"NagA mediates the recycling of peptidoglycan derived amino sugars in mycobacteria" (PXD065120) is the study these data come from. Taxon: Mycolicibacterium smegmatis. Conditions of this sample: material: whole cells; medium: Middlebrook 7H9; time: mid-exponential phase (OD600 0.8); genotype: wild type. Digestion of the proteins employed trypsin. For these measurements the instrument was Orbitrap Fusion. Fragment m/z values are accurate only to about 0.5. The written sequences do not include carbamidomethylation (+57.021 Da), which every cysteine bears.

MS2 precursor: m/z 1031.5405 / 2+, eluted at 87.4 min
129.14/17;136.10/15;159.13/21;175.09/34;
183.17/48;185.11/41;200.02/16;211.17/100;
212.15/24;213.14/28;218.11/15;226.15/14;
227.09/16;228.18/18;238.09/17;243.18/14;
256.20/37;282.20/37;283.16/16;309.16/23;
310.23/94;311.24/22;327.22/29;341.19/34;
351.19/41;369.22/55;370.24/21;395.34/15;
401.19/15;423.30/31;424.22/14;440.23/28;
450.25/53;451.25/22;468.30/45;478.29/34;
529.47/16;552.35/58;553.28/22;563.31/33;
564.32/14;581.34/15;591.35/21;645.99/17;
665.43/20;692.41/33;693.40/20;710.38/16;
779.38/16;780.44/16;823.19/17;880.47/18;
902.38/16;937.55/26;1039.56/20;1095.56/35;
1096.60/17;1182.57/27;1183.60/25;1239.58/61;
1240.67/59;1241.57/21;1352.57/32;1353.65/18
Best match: SAPLVLEIGSGTGTSTLEMAK
Assignment confidence: firm
Formula: C88H152N22O32S; Precursor mass error: +0.0 ppm; Matched intensity: 51%; Bond coverage: 15 of 20; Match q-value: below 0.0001; Source protein: tRNA (guanine-N(7)-)-methyltransferase (trmB, I7G1F8); Protein positions: 85-105; Observed mass: 2061.066 Da; Residues the ladder does not order: S1-A2, G11-T12, G13-T14, E18-M19, A20-K21
Assignments:
y_1-H2O	129.14
b_2	159.13
y_2	218.11
a_3	228.18
b_3-H2O	238.09
b_3	256.20
a_4	341.19
b_4-H2O	351.19
b_4	369.22
a_5	440.23
b_5-H2O	450.25
b_5-H2O 13C	451.25
b_5	468.30
y_4	478.29
b_6-H2O	563.31
b_6-H2O 13C	564.32
b_6	581.34
y_5	591.35
y_6	692.41
y_6 13C	693.40
b_7	710.38
y_7	779.38
y_8 or b_9	880.47
y_9	937.55
y_11	1095.56
y_11 13C	1096.60
y_12	1182.57
y_12 13C	1183.60
y_13	1239.58
y_13 13C	1240.67
y_14	1352.57
y_14 13C	1353.65